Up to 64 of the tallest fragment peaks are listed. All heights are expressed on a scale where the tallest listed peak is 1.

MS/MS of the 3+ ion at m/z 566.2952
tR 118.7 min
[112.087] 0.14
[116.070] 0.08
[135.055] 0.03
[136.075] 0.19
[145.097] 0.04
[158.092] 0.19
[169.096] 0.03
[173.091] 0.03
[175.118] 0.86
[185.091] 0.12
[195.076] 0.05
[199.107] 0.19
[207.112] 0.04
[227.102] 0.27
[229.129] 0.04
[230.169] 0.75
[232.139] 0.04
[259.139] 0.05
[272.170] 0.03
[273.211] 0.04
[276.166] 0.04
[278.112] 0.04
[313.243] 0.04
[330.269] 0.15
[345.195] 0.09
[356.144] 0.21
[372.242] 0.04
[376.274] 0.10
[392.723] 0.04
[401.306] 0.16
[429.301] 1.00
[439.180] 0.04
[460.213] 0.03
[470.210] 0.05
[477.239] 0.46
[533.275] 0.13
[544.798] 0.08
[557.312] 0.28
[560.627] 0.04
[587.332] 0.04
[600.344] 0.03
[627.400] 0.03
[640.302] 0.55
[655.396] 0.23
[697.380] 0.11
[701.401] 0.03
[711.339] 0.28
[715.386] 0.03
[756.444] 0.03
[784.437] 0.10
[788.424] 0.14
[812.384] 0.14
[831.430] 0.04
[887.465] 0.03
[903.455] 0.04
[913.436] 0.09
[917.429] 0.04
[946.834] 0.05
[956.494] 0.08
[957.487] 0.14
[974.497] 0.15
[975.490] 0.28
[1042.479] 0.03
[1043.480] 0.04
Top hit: K[TMT6plex]APEETTAYGGSTR, likely, 80%; alternatively [TMT6plex]-KAPEETTAYGGSTR, long shot, 15%
Measured neutral mass: 1695.864 Da
Identified fragments, taking the likeliest candidate: imm R-NH3 at 112.087 | imm Y at 136.075 | int(TA-CO) at 145.097 | y1-NH3 at 158.092 | int(AP) at 169.096 | int(TA) at 173.091 | y1 at 175.118 | int(PE-CO) at 199.107 | int(PE) at 227.102 | whole tag at 230.169 | y2-NH3 at 259.139 | y2 at 276.166 | int(YGG) at 278.112 | a1 at 330.269 | int(PEE) at 356.144 | b5 2+ at 392.723 | a2 at 401.306 | b2 at 429.301 | y5-NH3 at 460.213 | y5 at 477.239 | a4 at 627.400 | y6 at 640.302 | b4 at 655.396 | y7 at 711.339 | a5 at 756.444 | b5 at 784.437 | y8 at 812.384 | y9 at 913.436 | y10 at 1042.479 | y10 isotope at 1043.480

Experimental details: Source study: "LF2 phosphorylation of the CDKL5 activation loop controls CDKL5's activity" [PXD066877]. The specimen is from Chlamydomonas reinhardtii. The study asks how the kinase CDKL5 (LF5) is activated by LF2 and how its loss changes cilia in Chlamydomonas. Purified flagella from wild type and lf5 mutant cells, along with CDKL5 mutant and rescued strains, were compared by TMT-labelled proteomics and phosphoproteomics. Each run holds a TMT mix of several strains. Sample details: method: TMT 6-plex, Q Exactive Plus. Cleavage enzyme: trypsin. Fragment ions were generated by HCD.